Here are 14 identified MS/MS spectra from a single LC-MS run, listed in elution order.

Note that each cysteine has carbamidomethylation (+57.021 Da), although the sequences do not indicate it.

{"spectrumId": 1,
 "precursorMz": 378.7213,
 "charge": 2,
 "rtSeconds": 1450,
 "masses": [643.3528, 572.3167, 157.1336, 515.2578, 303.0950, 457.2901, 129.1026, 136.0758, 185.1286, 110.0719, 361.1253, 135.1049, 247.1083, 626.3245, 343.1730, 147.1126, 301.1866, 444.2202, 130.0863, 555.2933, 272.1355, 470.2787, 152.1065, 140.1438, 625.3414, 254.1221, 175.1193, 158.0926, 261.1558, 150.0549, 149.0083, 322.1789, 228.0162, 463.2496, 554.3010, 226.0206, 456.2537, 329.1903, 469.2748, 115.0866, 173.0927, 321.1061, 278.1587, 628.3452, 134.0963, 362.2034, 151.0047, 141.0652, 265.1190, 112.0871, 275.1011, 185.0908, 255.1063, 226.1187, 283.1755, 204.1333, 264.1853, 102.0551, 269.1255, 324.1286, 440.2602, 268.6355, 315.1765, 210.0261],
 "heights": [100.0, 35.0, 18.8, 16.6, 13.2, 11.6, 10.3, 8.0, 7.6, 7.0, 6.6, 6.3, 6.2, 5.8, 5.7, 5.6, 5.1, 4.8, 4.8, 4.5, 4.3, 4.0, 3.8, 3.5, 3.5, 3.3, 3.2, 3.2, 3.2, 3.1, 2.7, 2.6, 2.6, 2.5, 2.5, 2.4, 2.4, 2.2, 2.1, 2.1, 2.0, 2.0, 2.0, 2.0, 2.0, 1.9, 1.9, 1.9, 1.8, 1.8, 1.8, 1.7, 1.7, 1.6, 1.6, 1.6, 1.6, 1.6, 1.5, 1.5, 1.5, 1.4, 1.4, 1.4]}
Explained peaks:
y1 147.11
y2 204.13
y3 301.19
y4 457.29
y5 572.32
y6 643.35
y6++ 322.18
b2 185.13
b4 456.25
y1-H2O 129.10
y1-NH3 130.09
y3-H2O 283.18
y4-NH3 440.26
y5-H2O 554.30
y5-NH3 555.29
y6-H2O 625.34
y6-NH3 626.32
a2 157.13
int DR 272.14
int ADR 343.17
imm R-NH3 112.09
Best hit: IADRPGK, 99%
Backbone bonds with an ion: 6 of 6; Neutral mass: 755.428 Da

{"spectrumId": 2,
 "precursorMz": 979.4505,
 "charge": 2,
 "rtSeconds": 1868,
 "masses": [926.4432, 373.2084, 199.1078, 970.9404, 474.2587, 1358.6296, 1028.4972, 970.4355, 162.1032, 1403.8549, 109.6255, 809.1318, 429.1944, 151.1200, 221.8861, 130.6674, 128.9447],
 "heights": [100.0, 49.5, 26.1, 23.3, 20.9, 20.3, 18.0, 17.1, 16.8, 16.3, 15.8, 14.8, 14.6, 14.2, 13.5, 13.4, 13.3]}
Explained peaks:
y3 373.21
y4 474.26
y8 926.44
y12 1358.63
b2 199.11
b4 429.19
parent-H2O++ 970.44
parent-NH3++ 970.94
Best hit: TPTENGTTETPPEETPEK, 90%
Backbone bonds with an ion: 6 of 17; Neutral mass: 1956.886 Da

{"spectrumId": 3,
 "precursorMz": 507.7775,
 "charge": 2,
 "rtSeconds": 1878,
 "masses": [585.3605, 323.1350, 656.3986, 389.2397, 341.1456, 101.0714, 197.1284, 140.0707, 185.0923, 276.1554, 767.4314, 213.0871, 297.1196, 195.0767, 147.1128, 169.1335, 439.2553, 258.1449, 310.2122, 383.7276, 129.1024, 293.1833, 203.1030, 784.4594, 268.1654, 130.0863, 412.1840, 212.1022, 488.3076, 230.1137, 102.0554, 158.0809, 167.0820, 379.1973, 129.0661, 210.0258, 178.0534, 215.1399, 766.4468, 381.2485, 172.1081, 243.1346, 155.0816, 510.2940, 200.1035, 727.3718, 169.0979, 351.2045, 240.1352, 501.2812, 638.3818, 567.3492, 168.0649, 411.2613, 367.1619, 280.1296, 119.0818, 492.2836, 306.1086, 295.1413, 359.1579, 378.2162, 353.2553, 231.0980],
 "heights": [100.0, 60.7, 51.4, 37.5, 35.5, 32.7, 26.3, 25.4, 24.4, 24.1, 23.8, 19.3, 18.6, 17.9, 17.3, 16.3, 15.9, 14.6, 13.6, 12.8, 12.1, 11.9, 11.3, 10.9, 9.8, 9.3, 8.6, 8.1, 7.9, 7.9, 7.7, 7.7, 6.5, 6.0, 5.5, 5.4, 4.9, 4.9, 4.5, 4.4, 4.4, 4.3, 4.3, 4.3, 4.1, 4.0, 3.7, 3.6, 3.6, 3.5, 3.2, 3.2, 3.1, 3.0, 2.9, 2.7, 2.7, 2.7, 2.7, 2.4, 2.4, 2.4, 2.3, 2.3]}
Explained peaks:
y1 147.11
y2 276.16
y3 389.24
y4 488.31
y5 585.36
y5++ 293.18
y6 656.40
y7 784.46
b2 231.10
b3 359.16
y1-H2O 129.10
y1-NH3 130.09
y2-H2O 258.14
y5-H2O 567.35
y6-H2O 638.38
y7-H2O 766.45
y7-NH3 767.43
y7-H2O++ 383.73
b2-H2O 213.09
b3-H2O 341.15
b4-H2O 412.18
a1 102.06
a2 203.10
int AP 169.10
int PV-CO 169.13
int QA-CO 172.11
int PV 197.13
int QA 200.10
int TQ-H2O 212.10
int IE-CO 215.14
int TQ 230.11
int IE 243.13
int APV 268.17
int PVI 310.21
int APVI 381.25
int PVIE 439.26
imm Q 101.07
Best hit: ETQAPVIEK, 99%
Backbone bonds with an ion: 7 of 8; Neutral mass: 1013.540 Da

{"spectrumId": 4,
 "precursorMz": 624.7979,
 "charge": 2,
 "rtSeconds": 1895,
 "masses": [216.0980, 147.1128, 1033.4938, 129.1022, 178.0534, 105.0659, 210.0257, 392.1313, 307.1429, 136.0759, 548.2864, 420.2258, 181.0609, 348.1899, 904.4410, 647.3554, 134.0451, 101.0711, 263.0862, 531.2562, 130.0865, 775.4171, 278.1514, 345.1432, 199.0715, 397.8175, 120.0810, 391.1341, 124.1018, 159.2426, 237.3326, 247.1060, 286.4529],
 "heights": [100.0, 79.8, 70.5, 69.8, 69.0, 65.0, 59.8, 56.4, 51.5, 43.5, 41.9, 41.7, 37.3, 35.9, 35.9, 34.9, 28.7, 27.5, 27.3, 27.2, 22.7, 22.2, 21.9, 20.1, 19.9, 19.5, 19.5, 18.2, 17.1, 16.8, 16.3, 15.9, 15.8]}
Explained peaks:
y1 147.11
y2 307.14
y3 420.23
y4 548.29
y5 647.36
y6 775.42
y7 904.44
y8 1033.49
b2 216.10
b3 345.14
y1-H2O 129.10
y1-NH3 130.09
y4-NH3 531.26
b2-NH3 199.07
imm Q 101.07
Best hit: SQEEQVQLCK, 99%
Backbone bonds with an ion: 8 of 9; Neutral mass: 1247.581 Da

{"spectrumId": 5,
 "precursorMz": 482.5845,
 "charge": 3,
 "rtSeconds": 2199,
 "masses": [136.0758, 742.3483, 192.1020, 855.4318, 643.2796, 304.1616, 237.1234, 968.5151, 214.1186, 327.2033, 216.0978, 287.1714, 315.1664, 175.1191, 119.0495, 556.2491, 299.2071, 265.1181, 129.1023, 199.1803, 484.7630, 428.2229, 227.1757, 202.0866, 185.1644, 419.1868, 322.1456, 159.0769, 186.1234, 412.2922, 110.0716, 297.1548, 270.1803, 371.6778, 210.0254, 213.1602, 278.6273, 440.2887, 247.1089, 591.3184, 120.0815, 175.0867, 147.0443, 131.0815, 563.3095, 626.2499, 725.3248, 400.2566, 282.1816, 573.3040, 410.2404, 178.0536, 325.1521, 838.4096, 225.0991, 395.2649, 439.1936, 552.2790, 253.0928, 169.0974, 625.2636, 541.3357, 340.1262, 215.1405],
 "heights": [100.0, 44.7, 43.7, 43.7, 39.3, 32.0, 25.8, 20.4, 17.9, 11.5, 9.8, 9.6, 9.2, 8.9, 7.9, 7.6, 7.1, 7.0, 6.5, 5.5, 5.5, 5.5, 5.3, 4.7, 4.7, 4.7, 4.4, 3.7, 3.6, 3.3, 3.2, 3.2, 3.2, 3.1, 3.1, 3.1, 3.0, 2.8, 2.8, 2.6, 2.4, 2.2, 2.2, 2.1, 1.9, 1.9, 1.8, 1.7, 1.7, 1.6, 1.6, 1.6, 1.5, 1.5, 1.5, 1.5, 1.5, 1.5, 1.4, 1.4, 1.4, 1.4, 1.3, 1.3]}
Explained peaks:
y1 175.12
y2 304.16
y3 419.19
y4 556.25
y4++ 278.63
y5 643.28
y6 742.35
y6++ 371.68
y7 855.43
y7++ 428.22
y8 968.52
y8++ 484.76
b2 265.12
b6 591.32
y5-H2O 625.26
y5-NH3 626.25
y6-NH3 725.32
y7-NH3 838.41
b2-H2O 247.11
b6-H2O 573.30
a2 237.12
int TG-CO 131.08
int TG 159.08
int VI-CO 185.16
int IL-CO 199.18
int VI 213.16
int GGV 214.12
int TGG 216.10
int SH 225.10
int IL 227.18
int HD 253.09
int GVI 270.18
int TGGV 315.17
int GGVI 327.20
int SHD 340.13
int VSHD 439.19
imm H 110.07
imm Y 136.08
Best hit: YTGGVILVSHDER, 99%
Backbone bonds with an ion: 9 of 12; Neutral mass: 1444.732 Da

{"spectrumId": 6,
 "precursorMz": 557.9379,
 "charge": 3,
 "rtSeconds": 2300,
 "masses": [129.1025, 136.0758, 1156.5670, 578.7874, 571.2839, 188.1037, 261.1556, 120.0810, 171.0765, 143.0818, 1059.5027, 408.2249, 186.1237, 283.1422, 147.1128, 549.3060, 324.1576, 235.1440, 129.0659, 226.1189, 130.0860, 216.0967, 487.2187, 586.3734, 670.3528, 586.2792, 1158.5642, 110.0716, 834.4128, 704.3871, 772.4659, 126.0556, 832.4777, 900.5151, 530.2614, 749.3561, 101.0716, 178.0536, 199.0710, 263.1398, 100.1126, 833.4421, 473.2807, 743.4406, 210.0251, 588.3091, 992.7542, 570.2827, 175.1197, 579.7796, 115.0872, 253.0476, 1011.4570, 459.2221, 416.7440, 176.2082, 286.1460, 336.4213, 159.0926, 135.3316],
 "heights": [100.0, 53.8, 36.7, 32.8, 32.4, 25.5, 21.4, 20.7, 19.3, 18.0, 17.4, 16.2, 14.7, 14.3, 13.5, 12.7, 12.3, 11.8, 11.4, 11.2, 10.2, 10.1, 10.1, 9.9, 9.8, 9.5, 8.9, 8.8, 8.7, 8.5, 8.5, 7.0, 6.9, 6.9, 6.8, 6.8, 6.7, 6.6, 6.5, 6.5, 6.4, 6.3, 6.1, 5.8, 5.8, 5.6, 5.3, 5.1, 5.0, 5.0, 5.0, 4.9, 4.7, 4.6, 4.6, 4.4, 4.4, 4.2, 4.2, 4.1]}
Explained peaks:
y1 147.11
y2 261.16
y3 408.22
y4 571.28
y4++ 286.15
y5 670.35
y8 1059.50
y8++ 530.26
y9 1156.57
y9++ 578.79
b2 216.10
y1-H2O 129.10
y1-NH3 130.09
y9-NH3++ 570.28
b2-NH3 199.07
a2 188.10
int GK 186.12
int YV-CO 235.14
int YV 263.14
int PPE 324.16
int PPEY 487.22
imm F 120.08
imm Y 136.08
Best hit: NTDGKPPEYVYFNK, 99%
Backbone bonds with an ion: 8 of 13; Neutral mass: 1670.792 Da

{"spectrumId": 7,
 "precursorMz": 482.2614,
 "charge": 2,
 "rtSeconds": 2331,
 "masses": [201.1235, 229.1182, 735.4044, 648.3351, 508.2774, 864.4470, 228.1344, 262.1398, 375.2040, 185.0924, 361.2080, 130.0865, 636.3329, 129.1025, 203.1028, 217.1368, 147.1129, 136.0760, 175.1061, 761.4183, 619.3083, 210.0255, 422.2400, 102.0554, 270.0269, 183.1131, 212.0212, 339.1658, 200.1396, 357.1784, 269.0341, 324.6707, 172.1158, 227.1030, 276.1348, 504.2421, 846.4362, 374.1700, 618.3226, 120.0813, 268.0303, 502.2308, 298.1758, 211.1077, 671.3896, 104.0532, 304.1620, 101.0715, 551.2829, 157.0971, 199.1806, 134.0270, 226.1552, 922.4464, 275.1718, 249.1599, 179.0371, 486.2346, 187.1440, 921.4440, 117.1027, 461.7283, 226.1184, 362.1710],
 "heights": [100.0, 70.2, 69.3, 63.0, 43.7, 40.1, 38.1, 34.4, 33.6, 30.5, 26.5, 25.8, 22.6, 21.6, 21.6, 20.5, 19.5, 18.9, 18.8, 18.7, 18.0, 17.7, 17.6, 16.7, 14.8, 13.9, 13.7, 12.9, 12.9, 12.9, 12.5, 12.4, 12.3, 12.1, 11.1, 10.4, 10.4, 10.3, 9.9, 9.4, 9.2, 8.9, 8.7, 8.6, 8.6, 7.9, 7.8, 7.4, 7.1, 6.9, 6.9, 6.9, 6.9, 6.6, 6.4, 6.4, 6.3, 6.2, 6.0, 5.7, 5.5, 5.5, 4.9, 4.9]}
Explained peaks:
y1 147.11
y2 262.14
y3 361.21
y4 508.28
y5 636.33
y6 735.40
y7 864.45
b2 229.12
y1-H2O 129.10
y1-NH3 130.09
y5-H2O 618.32
y5-NH3 619.31
y7-H2O 846.44
b2-H2O 211.11
a2 201.12
int VQ-CO 200.14
int VQ 228.13
int QF 276.13
int EVQ-H2O 339.17
int EVQ 357.18
int FVD 362.17
int VQF 375.20
int EVQF 504.24
imm Q 101.07
imm E 102.06
imm F 120.08
Best hit: VEVQFVDK, 99%
Backbone bonds with an ion: 7 of 7; Neutral mass: 962.508 Da

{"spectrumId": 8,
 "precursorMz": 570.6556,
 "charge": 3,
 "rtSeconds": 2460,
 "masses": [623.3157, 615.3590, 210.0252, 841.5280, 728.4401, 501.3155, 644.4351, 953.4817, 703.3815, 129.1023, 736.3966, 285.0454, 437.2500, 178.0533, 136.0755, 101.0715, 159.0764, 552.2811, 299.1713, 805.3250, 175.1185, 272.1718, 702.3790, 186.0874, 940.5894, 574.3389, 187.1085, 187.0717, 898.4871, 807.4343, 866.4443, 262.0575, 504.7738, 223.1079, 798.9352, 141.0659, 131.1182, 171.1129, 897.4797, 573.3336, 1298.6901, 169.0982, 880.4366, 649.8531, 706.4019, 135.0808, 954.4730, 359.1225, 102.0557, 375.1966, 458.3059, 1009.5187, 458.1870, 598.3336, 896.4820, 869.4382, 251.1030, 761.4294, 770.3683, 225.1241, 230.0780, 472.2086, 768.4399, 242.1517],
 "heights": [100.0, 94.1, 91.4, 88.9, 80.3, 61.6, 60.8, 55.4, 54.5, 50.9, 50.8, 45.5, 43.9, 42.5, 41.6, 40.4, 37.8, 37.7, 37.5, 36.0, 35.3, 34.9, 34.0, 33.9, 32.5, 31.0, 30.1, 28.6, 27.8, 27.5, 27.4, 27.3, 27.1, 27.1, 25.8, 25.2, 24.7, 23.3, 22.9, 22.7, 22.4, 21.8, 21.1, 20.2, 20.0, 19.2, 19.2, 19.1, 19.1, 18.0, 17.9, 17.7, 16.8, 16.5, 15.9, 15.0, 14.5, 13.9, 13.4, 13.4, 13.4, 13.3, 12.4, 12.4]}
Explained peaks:
y4 501.32
y5 615.36
y6 728.44
y7 841.53
y8 940.59
y11 1298.69
y11++ 649.85
y12++ 706.40
y14++ 798.94
b2 171.11
b3 299.17
b7 770.37
b8 869.44
y1-H2O 129.10
y4-H2O++ 242.15
y5-NH3 598.33
y13-H2O++ 761.43
b6-H2O 623.32
int DNE 359.12
int DNEV 458.19
imm Q 101.07
imm E 102.06
Best hit: IGQIDNEVIINPTRK, 99%
Backbone bonds with an ion: 9 of 14; Neutral mass: 1708.945 Da

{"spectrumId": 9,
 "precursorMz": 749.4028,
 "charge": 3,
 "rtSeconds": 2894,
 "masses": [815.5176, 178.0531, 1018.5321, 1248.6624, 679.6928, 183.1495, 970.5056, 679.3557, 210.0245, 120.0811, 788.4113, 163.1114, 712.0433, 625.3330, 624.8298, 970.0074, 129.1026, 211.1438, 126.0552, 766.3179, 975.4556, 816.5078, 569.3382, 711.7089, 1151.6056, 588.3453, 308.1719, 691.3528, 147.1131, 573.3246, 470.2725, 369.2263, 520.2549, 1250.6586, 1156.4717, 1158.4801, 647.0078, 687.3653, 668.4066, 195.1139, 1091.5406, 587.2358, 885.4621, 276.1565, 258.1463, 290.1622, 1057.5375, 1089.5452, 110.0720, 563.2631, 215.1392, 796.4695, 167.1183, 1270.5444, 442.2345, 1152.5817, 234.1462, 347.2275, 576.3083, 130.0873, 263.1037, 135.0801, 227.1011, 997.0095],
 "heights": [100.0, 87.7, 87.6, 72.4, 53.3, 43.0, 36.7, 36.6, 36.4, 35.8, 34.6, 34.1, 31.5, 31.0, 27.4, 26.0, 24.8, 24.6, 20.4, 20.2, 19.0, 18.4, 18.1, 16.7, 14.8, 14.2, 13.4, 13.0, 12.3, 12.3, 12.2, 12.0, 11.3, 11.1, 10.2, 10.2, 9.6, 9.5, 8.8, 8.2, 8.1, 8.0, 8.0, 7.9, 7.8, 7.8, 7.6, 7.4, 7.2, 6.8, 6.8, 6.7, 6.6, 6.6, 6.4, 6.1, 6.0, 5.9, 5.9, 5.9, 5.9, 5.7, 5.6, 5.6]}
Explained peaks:
y3 369.23
y4 470.27
y5 569.34
y6 668.41
y7 796.47
y10 1151.61
y10++ 576.31
y11 1248.66
y11++ 624.83
y17++ 970.01
y17+++ 647.01
y18++ 1018.53
y18+++ 679.36
y19+++ 711.71
b2 211.14
a2 183.15
int PGFNF 563.26
int PGFNFK 691.35
imm F 120.08
y11++ M+1 625.33
y18+++ M+1 679.69
y19+++ M+1 712.04
y17++ M+1 970.51
Best hit: LPPPGFNFKPPEEQVVTPPR, 90%
Backbone bonds with an ion: 10 of 19; Neutral mass: 2245.187 Da
Probably mixed in: HGLPDMDFDQLCQNPTVEK/3 at m/z 748.67, with y1 147.11, y2 276.16, b3 308.17, b5 520.25, y5 573.32, y6 687.37, b7 766.32, y8 975.46, b10 1156.47

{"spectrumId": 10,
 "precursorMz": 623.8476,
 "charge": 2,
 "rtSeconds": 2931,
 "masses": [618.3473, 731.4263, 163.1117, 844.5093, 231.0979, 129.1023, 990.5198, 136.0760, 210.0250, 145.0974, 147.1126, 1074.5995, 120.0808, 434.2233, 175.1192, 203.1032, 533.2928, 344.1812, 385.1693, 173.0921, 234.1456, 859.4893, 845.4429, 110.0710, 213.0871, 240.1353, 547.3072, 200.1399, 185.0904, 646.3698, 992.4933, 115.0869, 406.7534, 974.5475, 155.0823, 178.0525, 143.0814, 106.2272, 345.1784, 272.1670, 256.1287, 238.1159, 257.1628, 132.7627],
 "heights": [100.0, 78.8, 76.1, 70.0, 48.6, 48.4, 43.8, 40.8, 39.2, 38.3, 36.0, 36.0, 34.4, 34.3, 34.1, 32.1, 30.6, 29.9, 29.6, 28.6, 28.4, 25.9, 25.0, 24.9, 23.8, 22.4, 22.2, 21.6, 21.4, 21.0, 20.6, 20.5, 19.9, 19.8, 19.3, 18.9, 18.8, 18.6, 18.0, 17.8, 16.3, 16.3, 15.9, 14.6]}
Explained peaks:
y1 147.11
y2 234.15
y4 434.22
y5 547.31
y6 618.35
y7 731.43
y8 844.51
y10 1074.60
b2 173.09
y1-H2O 129.10
y3-H2O 345.18
b2-H2O 155.08
b3-H2O 256.13
b4-H2O 385.17
a2 145.10
int TEL 344.18
Best hit: ATTELLALAESK, 99%
Backbone bonds with an ion: 8 of 11; Neutral mass: 1245.681 Da

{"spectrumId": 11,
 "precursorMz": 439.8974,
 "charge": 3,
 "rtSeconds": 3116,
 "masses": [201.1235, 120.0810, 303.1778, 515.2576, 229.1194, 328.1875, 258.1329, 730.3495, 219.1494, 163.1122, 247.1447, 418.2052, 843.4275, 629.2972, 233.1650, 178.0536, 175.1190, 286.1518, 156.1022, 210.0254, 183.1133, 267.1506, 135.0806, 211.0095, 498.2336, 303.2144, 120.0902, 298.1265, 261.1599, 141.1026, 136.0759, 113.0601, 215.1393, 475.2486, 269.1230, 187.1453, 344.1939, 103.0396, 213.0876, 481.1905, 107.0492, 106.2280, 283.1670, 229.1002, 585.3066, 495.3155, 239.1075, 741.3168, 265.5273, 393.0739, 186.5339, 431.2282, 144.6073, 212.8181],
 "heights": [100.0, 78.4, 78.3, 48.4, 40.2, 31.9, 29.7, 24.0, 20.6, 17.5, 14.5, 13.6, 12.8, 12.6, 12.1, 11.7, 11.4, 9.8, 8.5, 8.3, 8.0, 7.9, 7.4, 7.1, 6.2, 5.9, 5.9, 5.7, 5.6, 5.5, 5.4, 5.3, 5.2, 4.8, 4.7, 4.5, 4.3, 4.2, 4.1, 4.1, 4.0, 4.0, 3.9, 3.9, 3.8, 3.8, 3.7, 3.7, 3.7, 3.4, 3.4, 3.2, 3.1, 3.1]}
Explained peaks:
y1 175.12
y2 303.18
y3 418.21
y4 515.26
y4++ 258.13
y5 629.30
y6 730.35
y7 843.43
b2 229.12
b3 328.19
y2-NH3 286.15
y4-NH3 498.23
a2 201.12
int IT-CO 187.15
int PD 213.09
int IT 215.14
int VF-CO 219.15
int FI-CO 233.17
int VF 247.14
int FI 261.16
imm F 120.08
Best hit: DLVFITNPDQR, 99%
Backbone bonds with an ion: 9 of 10; Neutral mass: 1316.670 Da

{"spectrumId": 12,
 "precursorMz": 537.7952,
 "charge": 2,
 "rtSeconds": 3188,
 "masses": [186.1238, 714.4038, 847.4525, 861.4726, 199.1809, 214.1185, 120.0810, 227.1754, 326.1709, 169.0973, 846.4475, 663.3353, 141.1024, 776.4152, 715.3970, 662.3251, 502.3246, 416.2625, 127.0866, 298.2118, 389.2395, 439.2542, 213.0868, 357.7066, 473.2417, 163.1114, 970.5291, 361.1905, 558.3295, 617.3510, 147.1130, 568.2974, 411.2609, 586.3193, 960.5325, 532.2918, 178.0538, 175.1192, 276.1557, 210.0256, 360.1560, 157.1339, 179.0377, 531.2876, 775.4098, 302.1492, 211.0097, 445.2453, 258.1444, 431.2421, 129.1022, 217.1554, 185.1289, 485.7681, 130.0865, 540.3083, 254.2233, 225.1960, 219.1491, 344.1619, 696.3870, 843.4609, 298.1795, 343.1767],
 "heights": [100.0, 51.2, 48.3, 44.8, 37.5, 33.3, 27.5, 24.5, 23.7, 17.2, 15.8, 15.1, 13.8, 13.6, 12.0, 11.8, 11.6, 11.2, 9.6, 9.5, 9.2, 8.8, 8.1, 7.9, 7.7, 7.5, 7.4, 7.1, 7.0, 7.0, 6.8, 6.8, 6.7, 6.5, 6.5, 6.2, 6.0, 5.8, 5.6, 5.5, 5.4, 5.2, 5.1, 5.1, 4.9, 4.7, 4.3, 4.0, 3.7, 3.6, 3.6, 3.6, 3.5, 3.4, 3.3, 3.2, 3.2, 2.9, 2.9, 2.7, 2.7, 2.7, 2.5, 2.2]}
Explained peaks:
y1 147.11
y2 276.16
y3 389.24
y4 502.32
y5 617.35
y6 714.40
y6++ 357.71
y7 861.47
y7++ 431.24
y8 960.53
b2 214.12
b3 361.19
y1-H2O 129.10
y1-NH3 130.09
y2-H2O 258.14
y6-H2O 696.39
y7-H2O 843.46
b3-H2O 343.18
b3-NH3 344.16
a2 186.12
int PD 213.09
int PDL 326.17
int FPD 360.16
int PDLL 439.25
int FPDL 473.24
int PDLLE 568.30
imm F 120.08
Best hit: NVFPDLLEK, 99%
Backbone bonds with an ion: 8 of 8; Neutral mass: 1073.576 Da
Probably mixed in: LLALMDLQR/2 at m/z 536.81, with y1 175.12, b2 227.18, b3 298.21, y3 416.26, y4 531.29, y5 662.33, y6 775.41, y7 846.45

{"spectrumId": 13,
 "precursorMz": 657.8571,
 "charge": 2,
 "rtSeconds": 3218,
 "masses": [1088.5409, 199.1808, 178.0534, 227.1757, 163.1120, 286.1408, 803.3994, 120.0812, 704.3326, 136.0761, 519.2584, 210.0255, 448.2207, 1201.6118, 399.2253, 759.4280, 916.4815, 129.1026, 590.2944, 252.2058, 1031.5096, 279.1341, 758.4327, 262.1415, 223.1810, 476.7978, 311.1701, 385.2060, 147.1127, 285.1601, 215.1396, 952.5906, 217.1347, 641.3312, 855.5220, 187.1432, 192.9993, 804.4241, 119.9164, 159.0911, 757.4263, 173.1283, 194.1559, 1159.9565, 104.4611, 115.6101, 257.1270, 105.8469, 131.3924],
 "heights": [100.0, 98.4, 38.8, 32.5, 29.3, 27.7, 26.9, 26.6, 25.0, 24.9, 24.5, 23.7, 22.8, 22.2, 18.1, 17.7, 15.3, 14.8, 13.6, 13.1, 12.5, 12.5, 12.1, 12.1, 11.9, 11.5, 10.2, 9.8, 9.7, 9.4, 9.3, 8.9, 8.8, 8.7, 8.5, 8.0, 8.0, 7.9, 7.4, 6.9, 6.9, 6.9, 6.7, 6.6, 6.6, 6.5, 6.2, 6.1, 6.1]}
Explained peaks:
y1 147.11
y2 262.14
y3 448.22
y4 519.26
y5 590.29
y6 704.33
y7 803.40
y8 916.48
y9 1031.51
y10 1088.54
y11 1201.61
b2 227.18
b4 399.23
y1-H2O 129.10
a2 199.18
int NAA 257.13
int LGD 286.14
int GDIV 385.21
imm W 159.09
Best hit: ILGDIVNAAWDK, 99%
Backbone bonds with an ion: 11 of 11; Neutral mass: 1313.700 Da

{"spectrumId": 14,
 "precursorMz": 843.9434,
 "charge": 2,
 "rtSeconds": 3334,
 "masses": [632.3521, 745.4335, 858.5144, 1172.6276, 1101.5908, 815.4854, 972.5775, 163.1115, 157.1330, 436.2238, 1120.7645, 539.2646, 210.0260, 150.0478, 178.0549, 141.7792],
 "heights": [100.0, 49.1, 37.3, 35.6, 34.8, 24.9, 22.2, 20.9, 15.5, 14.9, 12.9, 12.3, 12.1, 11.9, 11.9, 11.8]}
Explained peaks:
y3 436.22
y5 632.35
y6 745.43
y7 858.51
y9 1101.59
y10 1172.63
a2 157.13
Best hit: ALSNEANELLPVFNR, 90%
Backbone bonds with an ion: 6 of 14; Neutral mass: 1685.872 Da

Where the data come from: Digestion was done with trypsin. Instrument used: Q Exactive. Fragmentation used: HCD.